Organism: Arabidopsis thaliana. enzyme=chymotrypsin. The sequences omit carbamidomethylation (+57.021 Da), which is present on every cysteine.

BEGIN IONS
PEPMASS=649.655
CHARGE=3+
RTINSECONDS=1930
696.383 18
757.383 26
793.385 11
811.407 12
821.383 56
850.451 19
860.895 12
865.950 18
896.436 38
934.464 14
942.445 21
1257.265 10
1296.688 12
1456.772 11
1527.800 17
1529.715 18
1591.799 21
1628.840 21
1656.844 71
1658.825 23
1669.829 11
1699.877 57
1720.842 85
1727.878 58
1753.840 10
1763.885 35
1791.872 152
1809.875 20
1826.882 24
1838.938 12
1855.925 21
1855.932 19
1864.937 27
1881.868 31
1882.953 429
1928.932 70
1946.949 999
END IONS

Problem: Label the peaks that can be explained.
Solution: 696.383 y6+, 811.407 y7+ +D, 942.445 y8+ +M, 821.383 b7+, 934.464 b8+ +I, 1591.799 b14+, 1720.842 b15+ +E, 1791.872 b16+ +A, 896.436 b16++, 793.385 y7-H2O+, 757.383 b7-CH4SO+, 1527.800 b14-CH4SO+, 1656.844 b15-CH4SO+, 1727.878 b16-CH4SO+, 1763.885 a16+, 1946.949 p+

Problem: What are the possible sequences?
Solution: IM(+15.99)RSTSEIAMDRLAEAH (99%)

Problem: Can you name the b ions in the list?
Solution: b7, b8, b14, b15 and b16.

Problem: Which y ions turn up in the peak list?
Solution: y6, y7 and y8.

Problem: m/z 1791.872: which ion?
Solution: m/z 1791.872, ion b16+, the first 16 residues (IMRSTSEIAMDRLAEA), charge 1+.

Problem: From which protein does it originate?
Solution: Serine/threonine-protein phosphatase BSU1 (BSU1, Q9LR78), residues 390 to 406; number of other genes with the same peptide: 2.